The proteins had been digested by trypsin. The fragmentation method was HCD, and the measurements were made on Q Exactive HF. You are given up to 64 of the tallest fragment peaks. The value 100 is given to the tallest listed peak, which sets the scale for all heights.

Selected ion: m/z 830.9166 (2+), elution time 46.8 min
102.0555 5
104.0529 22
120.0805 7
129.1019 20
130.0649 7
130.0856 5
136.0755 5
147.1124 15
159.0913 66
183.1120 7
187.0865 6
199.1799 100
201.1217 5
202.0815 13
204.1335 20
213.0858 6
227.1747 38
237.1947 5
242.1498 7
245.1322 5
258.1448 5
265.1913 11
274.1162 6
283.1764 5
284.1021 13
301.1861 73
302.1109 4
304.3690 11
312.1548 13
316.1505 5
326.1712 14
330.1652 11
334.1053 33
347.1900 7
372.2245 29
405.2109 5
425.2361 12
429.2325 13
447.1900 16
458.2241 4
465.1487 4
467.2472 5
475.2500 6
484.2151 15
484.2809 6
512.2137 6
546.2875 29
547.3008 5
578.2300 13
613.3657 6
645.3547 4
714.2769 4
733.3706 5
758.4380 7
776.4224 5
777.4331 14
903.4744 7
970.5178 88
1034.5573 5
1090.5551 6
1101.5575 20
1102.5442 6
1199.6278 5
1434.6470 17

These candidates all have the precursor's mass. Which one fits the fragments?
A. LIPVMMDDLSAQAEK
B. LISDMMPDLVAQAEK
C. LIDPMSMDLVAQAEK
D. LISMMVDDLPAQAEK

B fits best. Matching b and y ions: 6 for A, 11 for B, 8 for C and 6 for D.

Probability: 99%
Fragment ions:
102.0555,imm. E
104.0529,imm. M
129.1019,y1-H2O
130.0856,y1-NH3
147.1124,y1
183.1120,internal-IS-H2O
199.1799,a2
201.1217,internal-IS
213.0858,internal-PD
227.1747,b2
258.1448,y2-H2O
316.1505,internal-ISD
326.1712,internal-PDL
330.1652,y3-NH3
334.1053,internal-SDM
347.1900,y3
425.2361,internal-PDLV
429.2325,b4
447.1900,internal-ISDM
458.2241,y4-NH3
465.1487,internal-SDMM
475.2500,y4
546.2875,y5
645.3547,y6
758.4380,y7
970.5178,y9
1101.5575,y10
1434.6470,y13